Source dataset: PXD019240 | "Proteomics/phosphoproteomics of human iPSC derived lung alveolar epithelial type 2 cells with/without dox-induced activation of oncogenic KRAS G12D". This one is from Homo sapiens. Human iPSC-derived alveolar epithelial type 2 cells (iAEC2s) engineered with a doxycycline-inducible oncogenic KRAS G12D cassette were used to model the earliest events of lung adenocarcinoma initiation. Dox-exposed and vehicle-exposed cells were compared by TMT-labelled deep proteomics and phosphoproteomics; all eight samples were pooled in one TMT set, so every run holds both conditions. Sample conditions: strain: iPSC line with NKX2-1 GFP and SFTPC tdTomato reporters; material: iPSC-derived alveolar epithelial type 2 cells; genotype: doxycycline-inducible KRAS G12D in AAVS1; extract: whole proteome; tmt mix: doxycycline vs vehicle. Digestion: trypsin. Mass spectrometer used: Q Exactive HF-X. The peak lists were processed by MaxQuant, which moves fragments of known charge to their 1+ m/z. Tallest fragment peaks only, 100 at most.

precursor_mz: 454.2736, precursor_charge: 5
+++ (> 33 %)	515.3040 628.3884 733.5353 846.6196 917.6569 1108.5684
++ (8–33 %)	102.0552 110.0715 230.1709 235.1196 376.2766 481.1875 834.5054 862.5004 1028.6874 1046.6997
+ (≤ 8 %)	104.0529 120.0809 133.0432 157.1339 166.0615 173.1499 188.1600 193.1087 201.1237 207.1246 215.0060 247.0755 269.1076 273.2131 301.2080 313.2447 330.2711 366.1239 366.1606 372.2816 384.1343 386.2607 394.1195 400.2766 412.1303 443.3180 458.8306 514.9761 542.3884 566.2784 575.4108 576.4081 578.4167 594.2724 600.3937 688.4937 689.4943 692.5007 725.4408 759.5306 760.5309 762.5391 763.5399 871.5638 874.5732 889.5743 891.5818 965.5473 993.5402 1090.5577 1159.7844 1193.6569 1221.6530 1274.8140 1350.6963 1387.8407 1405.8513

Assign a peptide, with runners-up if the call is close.
[TMT6plex]-AVDIPHMDIEALK[TMT6plex]K[TMT6plex]
ID confidence: 0.99
Lower-ranked matches: none in contention

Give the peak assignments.
102.0552 Imm-E | 104.0529 Imm-M | 110.0715 Imm-H | 207.1246 int. PH-CO | 230.1709 whole tag | 235.1196 int. PH | 247.0755 int. MD | 269.1076 int. HM | 273.2131 a1 | 301.2080 b1 | 366.1606 int. PHM | 372.2816 a2 | 376.2766 y1 | 384.1343 int. HMD | 400.2766 b2 | 481.1875 int. PHMD | 514.9761 y9^3 | 515.3040 b3 | 542.3884 int. ALK[TMT6plex] | 594.2724 int. PHMDI | 600.3937 a4 | 628.3884 b4 | 725.4408 b5 | 733.5353 y2 | 834.5054 a6 | 846.6196 y3 | 862.5004 b6 | 917.6569 y4 | 965.5473 a7 | 993.5402 b7 | 1028.6874 y5-H2O | 1046.6997 y5 | 1090.5577 b8-H2O | 1108.5684 b8 | 1159.7844 y6 | 1193.6569 a9 | 1221.6530 b9 | 1274.8140 y7 | 1350.6963 b10 | 1387.8407 y8-H2O | 1405.8513 y8